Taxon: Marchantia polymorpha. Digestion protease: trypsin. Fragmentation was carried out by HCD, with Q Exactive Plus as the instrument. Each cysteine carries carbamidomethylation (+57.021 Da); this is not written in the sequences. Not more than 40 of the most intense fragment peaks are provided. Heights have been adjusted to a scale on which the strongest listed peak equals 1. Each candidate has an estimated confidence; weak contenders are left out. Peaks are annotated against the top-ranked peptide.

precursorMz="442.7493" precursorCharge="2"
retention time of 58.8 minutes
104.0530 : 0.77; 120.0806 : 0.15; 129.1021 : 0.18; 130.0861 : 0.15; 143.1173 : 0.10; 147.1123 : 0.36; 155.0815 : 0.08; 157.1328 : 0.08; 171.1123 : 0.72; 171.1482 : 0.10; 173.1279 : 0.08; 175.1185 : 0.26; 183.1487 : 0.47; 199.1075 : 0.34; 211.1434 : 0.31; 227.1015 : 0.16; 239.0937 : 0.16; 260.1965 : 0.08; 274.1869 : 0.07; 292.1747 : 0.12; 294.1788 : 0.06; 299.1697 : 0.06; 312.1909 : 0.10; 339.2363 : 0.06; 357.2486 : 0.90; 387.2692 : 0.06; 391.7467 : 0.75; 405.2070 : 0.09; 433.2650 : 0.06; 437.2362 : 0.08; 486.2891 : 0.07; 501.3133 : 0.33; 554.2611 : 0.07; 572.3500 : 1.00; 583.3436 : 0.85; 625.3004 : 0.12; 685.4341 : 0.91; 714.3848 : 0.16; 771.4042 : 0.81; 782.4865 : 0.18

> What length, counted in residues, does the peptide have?
It contains 8 residues.

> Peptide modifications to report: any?
Negative.

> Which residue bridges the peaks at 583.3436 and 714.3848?
That is a gap of 131.0412, so it matches methionine (M) (residue mass 131.0405).

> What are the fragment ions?
ion	m/z
y3	357.2486
y5	583.3436
y7	771.4042
imm. M	104.0530
b2	171.1123
int. PL-CO	183.1487
y1	147.1123
int. PL	211.1434
y1-H2O	129.1021
int. PE	227.1015
y6	714.3848
y1-NH3	130.0861
y5++	292.1747
b6	625.3004
a2	143.1173
y2	260.1965
int. PEPL	437.2362
y4	486.2891
y3-H2O	339.2363

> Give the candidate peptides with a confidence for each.
IGMPEPLK
How sure: 99%
Probably mixed in: TPLANLVR (2+, m/z 442.27): y1 175.1185, b2 199.1075, y2 274.1869, b3 312.1909, y3 387.2692, y4 501.3133, y5 572.3500, y6 685.4341, y7 782.4865